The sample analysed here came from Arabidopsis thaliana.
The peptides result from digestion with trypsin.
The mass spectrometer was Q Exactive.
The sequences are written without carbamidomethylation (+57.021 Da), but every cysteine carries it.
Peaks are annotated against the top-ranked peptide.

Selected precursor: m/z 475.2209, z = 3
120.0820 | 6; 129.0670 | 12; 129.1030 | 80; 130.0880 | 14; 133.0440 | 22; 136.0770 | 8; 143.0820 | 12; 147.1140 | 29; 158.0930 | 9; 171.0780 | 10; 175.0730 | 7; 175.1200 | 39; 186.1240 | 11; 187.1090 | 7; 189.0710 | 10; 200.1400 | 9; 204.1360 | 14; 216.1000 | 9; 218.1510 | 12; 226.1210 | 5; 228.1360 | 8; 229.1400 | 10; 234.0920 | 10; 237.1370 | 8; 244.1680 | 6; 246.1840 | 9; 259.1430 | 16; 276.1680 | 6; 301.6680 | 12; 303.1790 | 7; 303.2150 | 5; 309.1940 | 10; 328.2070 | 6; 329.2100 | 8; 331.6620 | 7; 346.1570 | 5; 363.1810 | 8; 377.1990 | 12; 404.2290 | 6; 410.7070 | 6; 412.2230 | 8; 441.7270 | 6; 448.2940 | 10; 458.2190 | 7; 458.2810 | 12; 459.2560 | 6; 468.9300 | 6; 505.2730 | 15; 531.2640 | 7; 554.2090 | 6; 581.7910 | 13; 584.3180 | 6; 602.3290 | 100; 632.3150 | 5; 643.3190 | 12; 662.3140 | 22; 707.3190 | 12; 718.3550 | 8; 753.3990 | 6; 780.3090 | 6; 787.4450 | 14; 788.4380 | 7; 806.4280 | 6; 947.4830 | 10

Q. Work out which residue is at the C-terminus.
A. R = arginine.

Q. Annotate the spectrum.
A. 175.1200 = y1 +R, 276.1680 = y2 +T, 404.2290 = y3 +Q, 505.2730 = y4 +T, 602.3290 = y5 +P, 301.6680 = y5++, 787.4450 = y7 +GK, 947.4830 = y8 +C, 531.2640 = y9++ +N, 581.7910 = y10++ +T, 632.3150 = y11++ +T, 158.0930 = y1-NH3, 259.1430 = y2-NH3, 584.3180 = y5-H2O, 133.0440 = a1, 234.0920 = a2, 346.1570 = int. CGK

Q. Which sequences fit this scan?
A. CTTNCGKPTQTR (99%)